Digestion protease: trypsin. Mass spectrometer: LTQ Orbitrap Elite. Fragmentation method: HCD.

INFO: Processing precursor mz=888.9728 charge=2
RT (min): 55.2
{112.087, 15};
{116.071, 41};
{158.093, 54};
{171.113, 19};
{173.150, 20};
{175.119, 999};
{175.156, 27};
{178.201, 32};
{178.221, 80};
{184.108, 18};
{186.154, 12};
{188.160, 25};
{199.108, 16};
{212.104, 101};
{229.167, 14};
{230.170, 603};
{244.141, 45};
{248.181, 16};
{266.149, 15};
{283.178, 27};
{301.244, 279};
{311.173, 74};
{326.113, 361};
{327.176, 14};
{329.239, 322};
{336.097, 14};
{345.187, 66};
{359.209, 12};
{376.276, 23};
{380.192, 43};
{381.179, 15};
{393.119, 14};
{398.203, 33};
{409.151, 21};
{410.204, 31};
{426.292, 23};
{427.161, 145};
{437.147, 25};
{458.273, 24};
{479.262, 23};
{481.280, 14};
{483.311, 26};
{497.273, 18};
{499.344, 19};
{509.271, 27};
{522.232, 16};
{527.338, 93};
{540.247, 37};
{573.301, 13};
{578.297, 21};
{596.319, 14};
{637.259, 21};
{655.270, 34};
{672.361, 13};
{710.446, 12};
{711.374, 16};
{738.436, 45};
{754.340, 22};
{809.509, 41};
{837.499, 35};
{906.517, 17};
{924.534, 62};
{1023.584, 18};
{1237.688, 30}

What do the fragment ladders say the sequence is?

The neutral mass of the precursor (m/z 888.9728, 2+) is 1775.931 Da.

Starting from water plus a proton (19.018), the y series reads from the C-terminus:
y1 175.119: +156.101 = R
y2 326.113: +150.994 = C(+47.98)
y3 427.161: +101.048 = T
y4 540.247: +113.086 = L/I
y5 655.270: +115.023 = D
y6 754.340: +99.070 = V
Intact peptide (MH+) less the final y ion: 1022.60 = an unread stretch

b ladder, read from the N-terminal end, beginning with a proton (1.007):
b1 329.239: +328.232 = V with the terminal +229.16
b2 426.292: +97.053 = P
b3 527.338: +101.046 = T
b5 738.436: +211.098 = perhaps N + P (order unknown)
b6 837.499: +99.063 = V
b7 924.534: +87.035 = S
b(n) 1237.688: +313.154 = an unread stretch

The complement of y 754.340 lies 99.07 from b 924.534: V

From these steps alone: [TMT6plex]-VPT{211.098}VSVVDLTC[Trioxidation]R. I and L are not distinguished.

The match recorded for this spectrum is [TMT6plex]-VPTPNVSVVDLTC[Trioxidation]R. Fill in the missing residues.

Gap 211.098 -> PN (211.096)
Calculated mass 1775.929 Da; observed 1775.931 Da.

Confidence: fairly confident, 90%
Peaks accounted for: [(175.119, "y1"), (326.113, "y2"), (427.161, "y3"), (540.247, "y4"), (655.270, "y5"), (754.340, "y6"), (329.239, "b1"), (426.292, "b2"), (527.338, "b3"), (738.436, "b5"), (837.499, "b6"), (924.534, "b7"), (1237.688, "b10"), (158.093, "y1-NH3"), (409.151, "y3-H2O"), (522.232, "y4-H2O"), (637.259, "y5-H2O"), (906.517, "b7-H2O"), (301.244, "a1"), (499.344, "a3"), (809.509, "a6"), (171.113, "int PT-CO"), (184.108, "int PN-CO"), (199.108, "int PT"), (212.104, "int PN"), (311.173, "int PNV"), (398.203, "int PNVS"), (410.204, "int PTPN"), (497.273, "int PNVSV"), (509.271, "int PTPNV"), (112.087, "immonium R-NH3"), (230.170, "tag ion")]